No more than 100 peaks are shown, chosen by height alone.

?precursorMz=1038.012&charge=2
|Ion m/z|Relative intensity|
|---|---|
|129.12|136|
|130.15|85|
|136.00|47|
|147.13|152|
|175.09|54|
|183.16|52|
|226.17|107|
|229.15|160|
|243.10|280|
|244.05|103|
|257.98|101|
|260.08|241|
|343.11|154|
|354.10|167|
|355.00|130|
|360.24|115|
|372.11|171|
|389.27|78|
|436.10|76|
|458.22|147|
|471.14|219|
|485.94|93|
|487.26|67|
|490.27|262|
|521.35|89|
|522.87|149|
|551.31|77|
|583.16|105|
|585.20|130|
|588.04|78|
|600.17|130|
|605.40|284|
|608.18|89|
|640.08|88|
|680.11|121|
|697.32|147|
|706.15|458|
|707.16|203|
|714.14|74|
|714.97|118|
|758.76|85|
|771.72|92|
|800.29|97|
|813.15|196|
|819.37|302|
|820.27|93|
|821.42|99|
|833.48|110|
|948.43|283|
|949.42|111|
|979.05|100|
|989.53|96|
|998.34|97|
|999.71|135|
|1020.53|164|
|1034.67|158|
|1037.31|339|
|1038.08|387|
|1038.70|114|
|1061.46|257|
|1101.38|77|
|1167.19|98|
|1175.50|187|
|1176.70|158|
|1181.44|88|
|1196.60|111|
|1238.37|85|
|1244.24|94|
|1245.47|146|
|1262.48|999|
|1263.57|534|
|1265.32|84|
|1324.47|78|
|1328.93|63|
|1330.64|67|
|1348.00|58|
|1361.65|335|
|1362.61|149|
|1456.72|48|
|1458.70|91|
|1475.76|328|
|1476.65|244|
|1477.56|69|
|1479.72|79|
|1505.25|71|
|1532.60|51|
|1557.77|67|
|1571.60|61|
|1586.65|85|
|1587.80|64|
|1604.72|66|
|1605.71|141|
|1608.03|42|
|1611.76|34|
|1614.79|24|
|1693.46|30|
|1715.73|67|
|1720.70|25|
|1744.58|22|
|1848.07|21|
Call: VENQENVSNLEITDTELK, 0.99
Modifications: none
Formula: C86H143N23O36
Monoisotopic mass: 2074.0066 Da
Peak annotations: y1-18 129.12, y1 147.13, b2 229.15, y2-17 243.10, y2 260.08, b3 343.11, y3-17 372.11, y3 389.27, b4 471.14, y4 490.27, b5-17 583.16, b5 600.17, y5 605.40, b6-17 697.32, y6 706.15, y6 M+1 707.16, b6 714.14, b7 813.15, y7 819.37, y7 M+1 820.27, y8 948.43, y8 M+1 949.42, y9 1061.46, y10 1175.50, y10 M+1 1176.70, b11-18 1238.37, y11-17 1245.47, y11 1262.48, y11 M+1 1263.57, y12 1361.65, y12 M+1 1362.61, y13-17 1458.70, y13 1475.76, y13 M+1 1476.65, a14 1557.77, y14-18 1586.65, y14 1604.72, y15-17 1715.73

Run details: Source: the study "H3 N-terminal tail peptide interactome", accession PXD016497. The material is from Xenopus laevis. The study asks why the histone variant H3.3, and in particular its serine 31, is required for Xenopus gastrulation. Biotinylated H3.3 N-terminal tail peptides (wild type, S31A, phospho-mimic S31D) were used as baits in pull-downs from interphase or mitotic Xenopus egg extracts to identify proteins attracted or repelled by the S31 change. Recorded for this sample: material: egg extract; extract: biotinylated H3.3 N-terminal tail peptide pull-down, streptavidin beads. Digestion was done with trypsin. Spectra from Orbitrap Fusion, fragmentation method HCD. Fragment tolerance: 0.5 m/z.